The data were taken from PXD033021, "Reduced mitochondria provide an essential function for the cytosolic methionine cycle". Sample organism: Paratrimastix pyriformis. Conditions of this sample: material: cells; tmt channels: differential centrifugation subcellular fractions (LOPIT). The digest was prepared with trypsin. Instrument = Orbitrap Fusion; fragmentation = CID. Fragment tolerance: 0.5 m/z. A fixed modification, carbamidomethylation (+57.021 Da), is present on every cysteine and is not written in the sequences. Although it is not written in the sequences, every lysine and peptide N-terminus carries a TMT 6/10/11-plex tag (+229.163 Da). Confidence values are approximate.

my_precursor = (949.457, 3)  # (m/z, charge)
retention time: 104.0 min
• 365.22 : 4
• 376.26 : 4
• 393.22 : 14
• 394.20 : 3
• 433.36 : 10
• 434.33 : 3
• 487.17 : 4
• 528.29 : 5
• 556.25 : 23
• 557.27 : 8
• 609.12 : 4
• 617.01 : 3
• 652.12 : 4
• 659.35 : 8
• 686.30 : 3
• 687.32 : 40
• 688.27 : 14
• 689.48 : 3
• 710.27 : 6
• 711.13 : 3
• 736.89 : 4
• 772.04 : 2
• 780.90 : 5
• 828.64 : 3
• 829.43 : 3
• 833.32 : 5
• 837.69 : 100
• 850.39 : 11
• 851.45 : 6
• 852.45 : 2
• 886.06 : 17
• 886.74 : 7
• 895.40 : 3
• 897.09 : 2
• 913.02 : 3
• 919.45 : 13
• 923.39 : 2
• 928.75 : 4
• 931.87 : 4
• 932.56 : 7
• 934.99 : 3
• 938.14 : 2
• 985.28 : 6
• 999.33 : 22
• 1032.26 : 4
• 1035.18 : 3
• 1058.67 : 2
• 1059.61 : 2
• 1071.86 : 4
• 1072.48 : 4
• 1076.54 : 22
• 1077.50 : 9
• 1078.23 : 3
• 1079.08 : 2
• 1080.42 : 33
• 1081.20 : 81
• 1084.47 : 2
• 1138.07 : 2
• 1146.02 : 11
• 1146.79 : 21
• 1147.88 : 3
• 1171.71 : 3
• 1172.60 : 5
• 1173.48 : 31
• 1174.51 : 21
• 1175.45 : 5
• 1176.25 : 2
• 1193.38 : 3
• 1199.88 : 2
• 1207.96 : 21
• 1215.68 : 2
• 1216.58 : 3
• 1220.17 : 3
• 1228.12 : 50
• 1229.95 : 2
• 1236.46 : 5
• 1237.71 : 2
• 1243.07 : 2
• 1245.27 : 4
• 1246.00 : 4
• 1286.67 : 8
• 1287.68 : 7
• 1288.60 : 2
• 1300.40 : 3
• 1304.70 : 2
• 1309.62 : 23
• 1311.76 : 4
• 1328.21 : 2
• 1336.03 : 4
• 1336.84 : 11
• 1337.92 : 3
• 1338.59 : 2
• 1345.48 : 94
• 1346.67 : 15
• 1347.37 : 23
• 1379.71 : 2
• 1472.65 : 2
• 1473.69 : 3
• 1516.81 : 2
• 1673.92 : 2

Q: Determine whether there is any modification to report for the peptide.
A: No, none.

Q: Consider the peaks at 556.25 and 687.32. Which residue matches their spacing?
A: The two peaks differ by 131.07; this matches methionine (M), residue mass 131.04.

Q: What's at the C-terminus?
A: Lysine, symbol K.

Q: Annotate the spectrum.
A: 376.26 y1 +K | 433.36 y2 +G | 850.39 y5 +CQE | 1076.54 y7 +PE | 780.90 y11^2+ | 1673.92 y12 +L | 837.69 y12^2+ | 1080.42 y16^2+ | 1146.02 y17^2+ +M | 393.22 b1 +Y | 556.25 b2 +Y | 687.32 b3 +M | 1173.48 b7 | 1472.65 b9 +LW | 736.89 b9^2+ | 999.33 b14^2+ | 1207.96 b17^2+ +CQE | 365.22 a1 | 528.29 a2 | 659.35 a3 | 886.06 b12^2+ or y13-H2O^2+ | 394.20 b1 isotope | 434.33 y2 isotope | 557.27 b2 isotope | 688.27 b3 isotope | 851.45 y5 isotope | 1077.50 y7 isotope | 1174.51 b7 isotope

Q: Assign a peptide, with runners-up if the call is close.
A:
#1 YYMPCNDLWAARPECQEGK - 99%

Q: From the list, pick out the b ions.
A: b1, b2, b3, b7, b9, b14 and b17.

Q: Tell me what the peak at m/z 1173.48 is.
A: Peak m/z 1173.48 -> b7: the first 7 residues (YYMPCND), charge 1+.

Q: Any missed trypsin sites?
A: No, none.